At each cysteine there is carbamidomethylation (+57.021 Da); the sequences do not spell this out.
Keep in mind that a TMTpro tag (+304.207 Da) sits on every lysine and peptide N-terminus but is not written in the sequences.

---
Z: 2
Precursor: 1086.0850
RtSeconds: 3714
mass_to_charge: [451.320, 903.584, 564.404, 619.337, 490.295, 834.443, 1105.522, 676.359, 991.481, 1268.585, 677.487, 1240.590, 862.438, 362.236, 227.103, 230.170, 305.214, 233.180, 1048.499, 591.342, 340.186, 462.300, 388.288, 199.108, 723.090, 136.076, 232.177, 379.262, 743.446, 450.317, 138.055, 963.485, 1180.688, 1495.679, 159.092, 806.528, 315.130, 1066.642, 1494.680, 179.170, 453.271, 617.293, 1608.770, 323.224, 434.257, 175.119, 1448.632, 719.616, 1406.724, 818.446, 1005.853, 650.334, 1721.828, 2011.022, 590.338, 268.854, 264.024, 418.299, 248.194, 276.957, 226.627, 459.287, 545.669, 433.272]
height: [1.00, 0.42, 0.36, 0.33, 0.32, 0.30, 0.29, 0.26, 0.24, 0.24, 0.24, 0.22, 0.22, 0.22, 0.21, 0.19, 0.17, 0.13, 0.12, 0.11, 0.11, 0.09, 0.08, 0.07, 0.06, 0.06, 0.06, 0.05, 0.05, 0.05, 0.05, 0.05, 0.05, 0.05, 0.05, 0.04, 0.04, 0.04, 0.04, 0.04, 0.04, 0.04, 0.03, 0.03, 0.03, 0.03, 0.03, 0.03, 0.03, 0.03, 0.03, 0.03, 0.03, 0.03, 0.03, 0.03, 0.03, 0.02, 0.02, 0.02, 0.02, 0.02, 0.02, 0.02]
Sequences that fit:
#1 GQEGWEGGYPEIIK [confident, 99%]
PTMs: only the fixed ones
Calculated mass: 2170.1556 Da
Mass error: -0.1 ppm
Cleavages seen: 13 of 13
Protein match: tRNA (cytosine(34)-C(5))-methyltransferase (Nsun2, D4A3S8)
Location: 55-68
Taxon: Rattus norvegicus
Marked peaks:
451.320  y1
903.584  y5
564.404  y2
619.337  b3
490.295  b2
834.443  a5
1105.522  b8
676.359  b4
991.481  b6
1268.585  b9
677.487  y3
1240.590  a9
862.438  b5
362.236  b1
227.103  internal-PE
305.214  whole tag
1048.499  b7
591.342  a3
340.186  internal-PEI
462.300  a2
199.108  internal-PE-28
136.076  Imm-Y
963.485  a6
1180.688  y8
1495.679  b11+i
159.092  Imm-W
806.528  y4
315.130  internal-QEG
1066.642  y6
1494.680  b11
453.271  internal-PEII

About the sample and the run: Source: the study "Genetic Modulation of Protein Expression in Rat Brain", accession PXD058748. Taxonomy: Rattus norvegicus. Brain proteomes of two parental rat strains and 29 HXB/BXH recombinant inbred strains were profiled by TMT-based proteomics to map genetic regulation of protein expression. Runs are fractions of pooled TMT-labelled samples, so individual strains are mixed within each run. Recorded for this sample: material: whole brain. The peptides result from digestion with trypsin. For these measurements the instrument was Orbitrap Fusion and fragmentation was done by HCD.